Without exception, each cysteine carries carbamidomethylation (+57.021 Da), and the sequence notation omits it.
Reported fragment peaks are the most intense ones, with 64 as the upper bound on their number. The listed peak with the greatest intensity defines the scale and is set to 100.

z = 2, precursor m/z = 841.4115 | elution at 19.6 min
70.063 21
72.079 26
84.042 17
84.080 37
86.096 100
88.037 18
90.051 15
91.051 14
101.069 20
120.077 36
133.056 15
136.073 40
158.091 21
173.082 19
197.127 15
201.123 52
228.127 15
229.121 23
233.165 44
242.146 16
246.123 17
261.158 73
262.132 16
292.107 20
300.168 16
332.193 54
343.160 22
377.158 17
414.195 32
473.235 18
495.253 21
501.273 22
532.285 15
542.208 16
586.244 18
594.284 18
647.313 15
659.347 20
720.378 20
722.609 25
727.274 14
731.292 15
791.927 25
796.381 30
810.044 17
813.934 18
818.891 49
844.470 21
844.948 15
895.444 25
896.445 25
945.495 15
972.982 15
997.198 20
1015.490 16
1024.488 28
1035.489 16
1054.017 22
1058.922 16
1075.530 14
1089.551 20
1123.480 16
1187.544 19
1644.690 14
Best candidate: FLAYYEVCSFVQR (secure)
Modifications: only the fixed ones; Molecular formula: C79H112N18O21S; Backbone bonds with an ion: 6 of 12; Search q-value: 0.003
Fragment ions:
- Imm-L/I, 86.096
- b_2, 261.158
- b_3, 332.193
- a_2, 233.165
- y_6, 796.381
- y_8, 1024.488
- Imm-V, 72.079
- y_7 M+1, 896.445
- y_7, 895.444
- y_1-NH3, 158.091
- b_4, 495.253
- y_9, 1187.544
- y_9++, 594.284
- y_4-NH3, 532.285

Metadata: The sample was sourced from Sus scrofa domesticus. The sample: strain: Large White x Landrace crossbred sows; time: day 6 after onset of estrus or insemination; method: Agilent 6550 Q-TOF, reversed-phase C18, positive ESI, auto MS/MS. The digest was prepared with trypsin. The fragments were produced by CID.